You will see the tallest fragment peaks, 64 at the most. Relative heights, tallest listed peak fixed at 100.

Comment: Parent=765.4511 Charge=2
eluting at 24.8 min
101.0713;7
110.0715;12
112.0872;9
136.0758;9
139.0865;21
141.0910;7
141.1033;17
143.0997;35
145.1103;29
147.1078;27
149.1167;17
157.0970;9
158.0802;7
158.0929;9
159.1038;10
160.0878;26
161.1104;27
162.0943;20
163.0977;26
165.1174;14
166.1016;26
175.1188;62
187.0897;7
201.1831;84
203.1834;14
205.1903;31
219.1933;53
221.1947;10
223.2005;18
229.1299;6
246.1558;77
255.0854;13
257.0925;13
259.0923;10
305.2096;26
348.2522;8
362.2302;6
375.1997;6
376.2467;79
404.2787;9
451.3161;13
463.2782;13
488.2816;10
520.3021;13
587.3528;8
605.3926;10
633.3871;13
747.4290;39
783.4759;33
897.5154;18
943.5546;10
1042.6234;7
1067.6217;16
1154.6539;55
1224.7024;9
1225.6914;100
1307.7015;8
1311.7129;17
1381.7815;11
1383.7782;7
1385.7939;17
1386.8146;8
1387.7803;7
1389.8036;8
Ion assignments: [(175.1188, "y1 +R"), (246.1558, "y2 +A"), (375.1997, "y3 +E"), (488.2816, "y4 +L"), (587.3528, "y5 +V"), (783.4759, "y7 +PV"), (897.5154, "y8 +N"), (1067.6217, "y10 +GL"), (1154.6539, "y11 +S"), (376.2467, "b1 +[+304.2054]-A"), (463.2782, "b2 +S"), (520.3021, "b3 +G"), (633.3871, "b4 +L"), (747.4290, "b5 +N"), (943.5546, "b7 +PV"), (1042.6234, "b8 +V"), (158.0929, "y1-NH3"), (229.1299, "y2-NH3"), (348.2522, "a1"), (605.3926, "a4"), (112.0872, "imm R-NH3")]
Potential peptides:
#1 [+304.2054]-ASGLNPVVLEAR - 99%
Modifications: an iTRAQ 8-plex tag on the N-terminus | Elemental formula: C60[13C]7H116N19[15N]O20 | Calculated mass: 1528.8880 Da | Error: -0.2 ppm | Intensity explained: 37% | Backbone bonds with an ion: 10 of 11 | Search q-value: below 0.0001 | Protein match: Amine oxidase (A0A3Q1EY66) | Location: 28-39 | Stretches of unproven order: P6-V7

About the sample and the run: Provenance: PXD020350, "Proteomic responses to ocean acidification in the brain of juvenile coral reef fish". Biological source: Acanthochromis polyacanthus. Recorded for this sample: material: whole brain; time: juvenile, 5 weeks old; extract: protein, tryptic peptides, SCX fractionated; mixed channels: control and elevated CO2 (short-term, long-term, inter-generational) for sensitive and tolerant parental phenotypes. The proteins had been digested by trypsin. Recorded on Q Exactive HF.